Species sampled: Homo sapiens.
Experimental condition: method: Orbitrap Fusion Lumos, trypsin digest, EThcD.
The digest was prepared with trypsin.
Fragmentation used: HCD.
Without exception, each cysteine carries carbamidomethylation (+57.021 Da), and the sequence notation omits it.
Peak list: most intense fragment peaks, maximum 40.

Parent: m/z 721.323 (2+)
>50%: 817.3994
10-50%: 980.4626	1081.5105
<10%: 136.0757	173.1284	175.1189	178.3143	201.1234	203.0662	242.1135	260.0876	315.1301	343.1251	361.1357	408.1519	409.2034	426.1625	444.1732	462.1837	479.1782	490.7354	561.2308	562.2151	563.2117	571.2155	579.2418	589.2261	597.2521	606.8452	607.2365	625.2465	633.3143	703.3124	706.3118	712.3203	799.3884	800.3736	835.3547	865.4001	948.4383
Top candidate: SDGTTYPSGCQLR (almost certain)
Chemical formula: C58H92N18O23S; Explained intensity: 78%; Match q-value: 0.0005; Protein match: Insulin-like growth factor-binding protein 7 (IGFBP7, Q16270); Protein's organism: Homo sapiens; Specificity: one end was not made by the enzyme; Order taken from the database: S1-D2, P7-S8, G9-L12
Fragment assignments: y1 at 175.1189; y5 at 633.3143; y7 at 817.3994; y7 2+ at 409.2034; y8 at 980.4626; y8 2+ at 490.7354; y9 at 1081.5105; b2 at 203.0662; b3 at 260.0876; b4 at 361.1357; b5 at 462.1837; b6 at 625.2465; y7-H2O at 799.3884; y7-NH3 at 800.3736; b4-H2O at 343.1251; b5-H2O at 444.1732; b6-H2O at 607.2365; a6 at 597.2521; prec-H2O 2+ at 712.3203; internal-PSG at 242.1135; immonium Y at 136.0757